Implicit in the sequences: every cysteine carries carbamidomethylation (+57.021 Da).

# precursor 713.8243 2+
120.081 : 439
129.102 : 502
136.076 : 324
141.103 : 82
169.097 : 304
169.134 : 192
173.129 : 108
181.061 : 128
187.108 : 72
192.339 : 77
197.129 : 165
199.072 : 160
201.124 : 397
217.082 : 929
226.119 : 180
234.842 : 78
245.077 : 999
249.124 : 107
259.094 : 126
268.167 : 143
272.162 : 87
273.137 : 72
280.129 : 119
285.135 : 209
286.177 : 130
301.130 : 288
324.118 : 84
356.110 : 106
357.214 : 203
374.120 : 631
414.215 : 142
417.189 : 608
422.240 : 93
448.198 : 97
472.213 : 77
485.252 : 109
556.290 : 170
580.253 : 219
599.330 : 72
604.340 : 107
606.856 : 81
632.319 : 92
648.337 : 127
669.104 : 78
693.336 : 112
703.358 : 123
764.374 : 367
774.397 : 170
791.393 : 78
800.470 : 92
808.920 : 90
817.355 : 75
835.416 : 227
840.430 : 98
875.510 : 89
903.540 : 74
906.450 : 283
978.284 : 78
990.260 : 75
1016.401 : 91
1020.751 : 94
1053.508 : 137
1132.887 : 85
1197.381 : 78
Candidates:
1) DEEFAAALYHFN - good
Elemental formula: C66H87N15O21
Share of listed intensity explained: 54%
Backbone bonds with an ion: 9 of 11
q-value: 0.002
Observed mass: 1425.634 Da
Marked peaks:
* 120.081 = imm(F)
* 136.076 = imm(Y)
* 217.082 = a2+
* 245.077 = b2+
* 259.094 = internal EE
* 273.137 = internal YH-CO
* 280.129 = y2+
* 285.135 = internal HF
* 301.130 = internal YH
* 356.110 = b3-H2O+
* 374.120 = b3+
* 414.215 = internal LYH
* 417.189 = y3+
* 448.198 = internal YHF
* 485.252 = internal ALYH
* 580.253 = y4+
* 693.336 = y5+
* 764.374 = y6+
* 835.416 = y7+
* 906.450 = y8+
* 1053.508 = y9+

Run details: The peptides come from proteins digested with Asp-N. Recorded with HCD fragmentation (instrument: Orbitrap Exploris 480).